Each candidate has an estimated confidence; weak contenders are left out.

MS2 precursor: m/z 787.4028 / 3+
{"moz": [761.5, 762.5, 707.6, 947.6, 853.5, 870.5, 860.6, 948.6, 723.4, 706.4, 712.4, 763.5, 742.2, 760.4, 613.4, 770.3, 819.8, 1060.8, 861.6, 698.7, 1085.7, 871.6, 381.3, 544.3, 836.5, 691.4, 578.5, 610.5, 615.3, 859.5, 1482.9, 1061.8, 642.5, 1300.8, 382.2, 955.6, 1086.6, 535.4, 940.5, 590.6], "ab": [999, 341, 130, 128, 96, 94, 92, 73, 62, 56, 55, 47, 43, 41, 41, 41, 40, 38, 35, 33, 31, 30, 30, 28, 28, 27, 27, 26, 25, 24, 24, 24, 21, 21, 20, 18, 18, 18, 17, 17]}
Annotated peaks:
535.4	y4
761.5	y6 +PE
381.3	y6(2+)
860.6	y7 +V
947.6	y8 +S
1060.8	y9 +L
819.8	y14(2+)
723.4	b6
870.5	b7 +F
1085.7	b9 +SQ
1300.8	b11 +SQ
707.6	b12(2+) +L
706.4	b6-NH3
853.5	b7-NH3
1482.9	b13-H2O
762.5	y6 isotope
861.6	y7 isotope
871.6	b7 isotope
948.6	y8 isotope
1061.8	y9 isotope
1086.6	b9 isotope
Candidate: SFFNNLFSQSQLSVPEFLQK 0.99
Monoisotopic mass: 2359.1848 Da; Observed mass: 2359.187 Da

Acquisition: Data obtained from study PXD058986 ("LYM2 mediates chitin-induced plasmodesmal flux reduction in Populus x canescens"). The origin of the sample is Populus tremula x Populus alba. Conditions of this sample: strain: INRA 717-1B4; material: leaf; extract: chitin bead affinity pull-down, SDS-PAGE gel slice in-gel tryptic digest. The protease here was trypsin. Spectra from LTQ Orbitrap Velos. Fragments were measured at unit resolution, so match them within 0.5 m/z.